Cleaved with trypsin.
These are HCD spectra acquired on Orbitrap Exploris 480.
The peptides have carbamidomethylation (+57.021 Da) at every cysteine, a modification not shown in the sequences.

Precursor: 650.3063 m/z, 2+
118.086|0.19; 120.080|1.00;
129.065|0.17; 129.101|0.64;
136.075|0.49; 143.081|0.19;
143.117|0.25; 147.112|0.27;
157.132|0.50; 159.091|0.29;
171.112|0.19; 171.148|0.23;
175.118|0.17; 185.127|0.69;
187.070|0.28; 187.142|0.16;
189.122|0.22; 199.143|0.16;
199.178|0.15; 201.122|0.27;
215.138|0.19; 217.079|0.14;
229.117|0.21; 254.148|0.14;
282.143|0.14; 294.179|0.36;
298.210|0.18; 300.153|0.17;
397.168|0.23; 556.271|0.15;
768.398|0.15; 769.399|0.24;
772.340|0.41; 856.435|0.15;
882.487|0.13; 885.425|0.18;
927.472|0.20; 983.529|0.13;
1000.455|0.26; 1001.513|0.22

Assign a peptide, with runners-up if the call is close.
EGIDLSEFDFK (confidence 0.99)

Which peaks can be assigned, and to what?
y1 (147.112) | y2 (294.179) | y4 (556.271) | y6 (772.340) | y7 (885.425) | y8 (1000.455) | b2 (187.070) | b3 (300.153) | y1-H2O (129.101) | b3-H2O (282.143) | b4-H2O (397.168) | F immonium (120.080)